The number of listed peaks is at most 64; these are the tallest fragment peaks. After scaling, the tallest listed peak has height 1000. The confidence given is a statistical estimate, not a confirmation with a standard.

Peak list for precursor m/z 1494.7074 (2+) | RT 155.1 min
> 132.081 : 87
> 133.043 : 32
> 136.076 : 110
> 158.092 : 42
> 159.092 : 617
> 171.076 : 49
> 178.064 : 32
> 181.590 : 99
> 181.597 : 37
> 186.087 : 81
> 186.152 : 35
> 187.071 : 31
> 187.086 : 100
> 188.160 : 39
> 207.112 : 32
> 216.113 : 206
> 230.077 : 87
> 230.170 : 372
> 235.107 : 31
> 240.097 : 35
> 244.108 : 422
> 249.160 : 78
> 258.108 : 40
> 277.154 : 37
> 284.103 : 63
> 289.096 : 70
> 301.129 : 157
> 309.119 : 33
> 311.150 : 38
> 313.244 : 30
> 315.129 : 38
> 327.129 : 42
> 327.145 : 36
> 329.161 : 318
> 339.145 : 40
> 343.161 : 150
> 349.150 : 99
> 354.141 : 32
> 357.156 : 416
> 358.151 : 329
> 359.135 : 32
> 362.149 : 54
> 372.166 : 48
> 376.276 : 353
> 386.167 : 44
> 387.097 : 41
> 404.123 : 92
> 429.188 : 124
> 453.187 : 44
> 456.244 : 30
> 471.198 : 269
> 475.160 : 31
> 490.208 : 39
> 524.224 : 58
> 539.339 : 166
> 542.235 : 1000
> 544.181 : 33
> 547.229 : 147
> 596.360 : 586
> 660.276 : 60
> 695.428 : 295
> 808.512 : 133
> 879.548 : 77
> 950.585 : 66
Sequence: (+42.01)-AGWNAYIDNLMADGTC(+57.02)QDAAIVGYK(+229.16)
Chance of being right: 90%
Mods: acetylation on the N-terminus, carbamidomethylation on C16 and a TMT 6/10/11-plex tag on K25; Precursor mass error: +0.2 ppm; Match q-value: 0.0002; Neutral mass: 2987.400 Da; Residues the ladder does not order: A1-G2, Y6-D18
Annotation:
| m/z | ion |
|---|---|
| 376.276 | y1 |
| 539.339 | y2 |
| 596.360 | y3 |
| 695.428 | y4 |
| 808.512 | y5 |
| 879.548 | y6 |
| 950.585 | y7 |
| 171.076 | b2 |
| 357.156 | b3 |
| 471.198 | b4 |
| 542.235 | b5 |
| 339.145 | b3-H2O |
| 453.187 | b4-H2O |
| 524.224 | b5-H2O |
| 329.161 | a3 |
| 158.092 | int(NA-CO) |
| 186.087 | int(NA) |
| 187.071 | int(AD) |
| 207.112 | int(AY-CO) |
| 216.113 | int(GW-CO) |
| 230.077 | int(DN) |
| 235.107 | int(AY) |
| 244.108 | int(GW) |
| 249.160 | int(YI-CO) |
| 258.108 | int(DAA) |
| 277.154 | int(YI) |
| 289.096 | int(C(+57.02)Q) |
| 301.129 | int(WN) |
| 315.129 | int(QDA) |
| 343.161 | int(IDN) |
| 349.150 | int(NAY) |
| 358.151 | int(GWN) |
| 372.166 | int(WNA) |
| 386.167 | int(QDAA) |
| 404.123 | int(C(+57.02)QD) |
| 429.188 | int(GWNA) |
| 456.244 | int(IDNL) |
| 475.160 | int(C(+57.02)QDA) |
| 133.043 | immonium C(cam) |
| 136.076 | immonium Y |
| 159.092 | immonium W |
| 230.170 | whole tag |

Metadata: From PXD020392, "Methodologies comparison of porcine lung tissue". The origin of the sample is Sus scrofa domesticus. Recorded for this sample: material: lung tissue; tmt mix: control and hydrogen sulfide inhalation lung samples; fraction: fraction 4. The digesting enzyme was trypsin. Run on Orbitrap Fusion Lumos, fragmented with HCD.